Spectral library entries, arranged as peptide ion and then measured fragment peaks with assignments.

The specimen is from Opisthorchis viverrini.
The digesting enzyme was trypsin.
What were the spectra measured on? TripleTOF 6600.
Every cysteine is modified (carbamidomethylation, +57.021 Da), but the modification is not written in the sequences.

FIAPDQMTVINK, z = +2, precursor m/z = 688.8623
120.078 51 immonium F
136.077 41
159.087 24
176.111 20
221.134 40
233.165 61 a2
235.150 27
261.156 48 b2
332.204 31 b3
364.147 21
374.243 21 y3
502.265 44
523.285 34 y9++
523.773 55
550.237 25
558.784 28 y10++
559.291 41
615.354 51 y11++
623.354 21
649.331 26
663.330 22
728.407 42
728.425 52
728.467 24
729.450 20
751.393 24
762.398 21
786.473 20
827.496 48
833.459 25 y7
898.541 44
1013.495 38
1045.533 88 y9
1114.609 100
1116.524 24
1116.576 65 b10
1128.484 42
1128.544 48
1230.557 31
1239.568 21
Certainty: confident

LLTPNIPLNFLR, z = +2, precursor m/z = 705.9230
120.084 9 immonium F
133.087 43
175.093 9
175.116 14 y1
195.116 11
199.111 13 int. TP
199.190 12
212.106 16 int. PN
227.176 37 b2
243.122 11
325.193 13 int. PNI
328.222 17 b3
398.239 16
415.258 9
542.324 40 y9++
542.370 11
568.351 9
583.836 13 y10-H2O++
592.841 38 y10++
593.366 11
624.421 9
634.393 17 b6-H2O
652.403 19 b6
753.353 8
759.431 75
759.465 54 y6
759.495 24
788.421 8
803.403 9
872.544 13 y7
875.431 8
892.462 9
908.472 11
986.593 19 y8
987.572 8
1083.604 37
1083.620 100 y9
1184.710 19 y10
1185.691 8
1392.845 39
Certainty: confident